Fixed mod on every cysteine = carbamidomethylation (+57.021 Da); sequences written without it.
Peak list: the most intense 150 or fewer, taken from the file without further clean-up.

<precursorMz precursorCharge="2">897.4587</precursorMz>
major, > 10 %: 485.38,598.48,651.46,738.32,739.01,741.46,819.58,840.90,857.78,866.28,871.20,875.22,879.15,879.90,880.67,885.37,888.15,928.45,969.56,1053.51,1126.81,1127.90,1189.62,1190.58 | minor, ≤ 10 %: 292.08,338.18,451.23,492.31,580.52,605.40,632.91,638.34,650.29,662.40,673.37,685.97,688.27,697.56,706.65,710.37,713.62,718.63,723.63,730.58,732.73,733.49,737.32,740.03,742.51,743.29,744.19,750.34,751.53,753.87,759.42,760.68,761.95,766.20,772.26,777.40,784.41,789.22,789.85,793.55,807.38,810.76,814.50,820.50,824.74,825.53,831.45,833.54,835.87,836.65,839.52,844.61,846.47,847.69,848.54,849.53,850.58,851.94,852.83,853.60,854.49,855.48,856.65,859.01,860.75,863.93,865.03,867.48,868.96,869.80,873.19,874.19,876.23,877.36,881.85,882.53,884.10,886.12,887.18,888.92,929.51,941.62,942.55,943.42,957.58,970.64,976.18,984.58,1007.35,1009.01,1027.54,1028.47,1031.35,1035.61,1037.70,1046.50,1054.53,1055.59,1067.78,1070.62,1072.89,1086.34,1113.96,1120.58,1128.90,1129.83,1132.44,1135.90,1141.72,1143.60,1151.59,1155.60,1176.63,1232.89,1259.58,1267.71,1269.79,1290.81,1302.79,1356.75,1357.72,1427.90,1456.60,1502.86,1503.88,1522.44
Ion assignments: 741.46 y7+, 854.49 y8+, 969.56 y9+, 485.38 y9++, 1189.62 y11+, 1302.79 y12+, 1502.86 y14+, 292.08 b2+, 492.31 b4+, 605.40 b5+, 662.40 b6+, 825.53 b7+, 1053.51 b9+, 807.38 b7-H2O+, 1132.44 y10+ or b10-H2O+, 742.51 y7+ M+1, 970.64 y9+ M+1, 1054.53 b9+ M+1, 1190.58 y11+ M+1, 1503.88 y14+ M+1
Hits:
1. YQAEIGYDIPTTGLPR (confidence 99%)
Mods: none
Monoisotopic mass: 1792.8996 Da
Mass error: +1.8 ppm
Backbone bonds with an ion: 7 of 15
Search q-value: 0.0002
From protein: Uncharacterized protein (KP509_10G012500, A0A8T2TSU7)
Neutral mass: 1792.903 Da
Stretches of unproven order: Y1-Q2, A3-E4, P10-R16

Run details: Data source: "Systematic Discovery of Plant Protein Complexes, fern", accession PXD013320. In terms of species, the sample is from Ceratopteris richardii. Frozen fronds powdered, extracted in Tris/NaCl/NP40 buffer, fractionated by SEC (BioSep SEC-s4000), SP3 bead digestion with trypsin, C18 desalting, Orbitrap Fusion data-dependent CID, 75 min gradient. Sample details: run type: fraction series; material: frond extract; extract: native extract, size exclusion chromatography. The protease used was trypsin. Instrument: Orbitrap Fusion. Fragments were measured at unit resolution, so match them within 0.5 m/z.